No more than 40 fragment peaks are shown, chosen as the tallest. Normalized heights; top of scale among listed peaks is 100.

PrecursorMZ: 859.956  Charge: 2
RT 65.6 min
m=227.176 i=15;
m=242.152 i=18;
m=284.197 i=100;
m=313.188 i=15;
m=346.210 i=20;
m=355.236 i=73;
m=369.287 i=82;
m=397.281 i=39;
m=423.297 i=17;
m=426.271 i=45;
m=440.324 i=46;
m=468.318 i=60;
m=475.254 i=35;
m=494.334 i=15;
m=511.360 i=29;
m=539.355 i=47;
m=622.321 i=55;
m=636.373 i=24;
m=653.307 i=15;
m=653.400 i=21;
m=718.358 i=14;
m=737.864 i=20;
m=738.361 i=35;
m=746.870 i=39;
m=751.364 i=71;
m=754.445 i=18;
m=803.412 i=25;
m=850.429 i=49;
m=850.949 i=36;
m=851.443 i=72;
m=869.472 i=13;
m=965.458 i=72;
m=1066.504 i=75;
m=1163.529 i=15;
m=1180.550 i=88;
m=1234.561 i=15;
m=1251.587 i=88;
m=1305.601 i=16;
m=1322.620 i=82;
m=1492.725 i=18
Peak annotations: -
Possible identities: unknown
Precursor neutral mass: 1717.897 Da

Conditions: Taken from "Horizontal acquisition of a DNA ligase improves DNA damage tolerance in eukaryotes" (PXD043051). Species: Adineta vaga. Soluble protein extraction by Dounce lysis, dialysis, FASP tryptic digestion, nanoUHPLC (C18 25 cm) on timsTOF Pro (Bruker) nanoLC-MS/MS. Experimental condition: material: whole animal soluble protein extract. The proteins had been digested by trypsin. Acquired on timsTOF Pro.